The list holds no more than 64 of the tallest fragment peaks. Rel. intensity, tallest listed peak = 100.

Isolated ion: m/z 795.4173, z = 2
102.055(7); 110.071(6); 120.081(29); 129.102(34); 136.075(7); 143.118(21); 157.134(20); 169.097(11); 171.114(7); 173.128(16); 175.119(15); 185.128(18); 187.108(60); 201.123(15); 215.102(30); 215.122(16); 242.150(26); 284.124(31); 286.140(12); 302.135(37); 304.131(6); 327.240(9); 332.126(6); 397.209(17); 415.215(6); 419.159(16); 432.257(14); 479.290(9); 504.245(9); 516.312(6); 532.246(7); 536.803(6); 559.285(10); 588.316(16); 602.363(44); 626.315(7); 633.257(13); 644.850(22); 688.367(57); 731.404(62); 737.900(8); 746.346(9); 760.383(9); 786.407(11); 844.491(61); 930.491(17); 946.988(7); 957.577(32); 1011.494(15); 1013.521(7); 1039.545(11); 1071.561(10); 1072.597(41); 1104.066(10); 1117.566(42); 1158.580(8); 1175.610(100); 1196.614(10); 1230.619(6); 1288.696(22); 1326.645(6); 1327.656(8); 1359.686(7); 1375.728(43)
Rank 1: DVSLCDLLEGLKER (prob. 0.99)
PTMs: none
Elemental formula: C67H116N18O24S
Calculated monoisotopic mass: 1588.8131 Da
Mass error: +4.4 ppm
Matched intensity: 69%
Backbone bonds with an ion: 11 of 13
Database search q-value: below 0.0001
Taxon: Akkermansia muciniphila
Measured neutral mass: 1588.820 Da
Residues whose order the peaks leave open: G10-L11, K12-E13
Fragment matches: y1 at 175.119; y3 at 432.257; y5 at 602.363; y6 at 731.404; y7 at 844.491; y8 at 957.577; y8(2+) at 479.290; y9 at 1072.597; y9(2+) at 536.803; y10 at 1175.610; y10(2+) at 588.316; y11 at 1288.696; y11(2+) at 644.850; y12 at 1375.728; y12(2+) at 688.367; y13(2+) at 737.900; b2 at 215.102; b3 at 302.135; b4 at 415.215; b6 at 633.257; b7 at 746.346; b11 at 1158.580; b3-18 at 284.124; b4-18 at 397.209; a2 at 187.108; p-18(2+) at 786.407; internal GL-28 at 143.118; internal GL at 171.114; internal SL-28 at 173.128; internal SL at 201.123; internal SLC at 304.131; internal LCD at 332.126; internal SLCD at 419.159; immonium E at 102.055

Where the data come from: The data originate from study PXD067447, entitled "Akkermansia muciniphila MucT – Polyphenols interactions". The biological material was derived from Akkermansia muciniphila ATCC BAA-835. Conditions of this sample: strain: MucT (ATCC BAA-835); material: cells; medium: basal medium; treatment: vehicle control; time: 12 h. Cleavage enzyme: trypsin. Instrument = Orbitrap Exploris 480; fragmentation = HCD.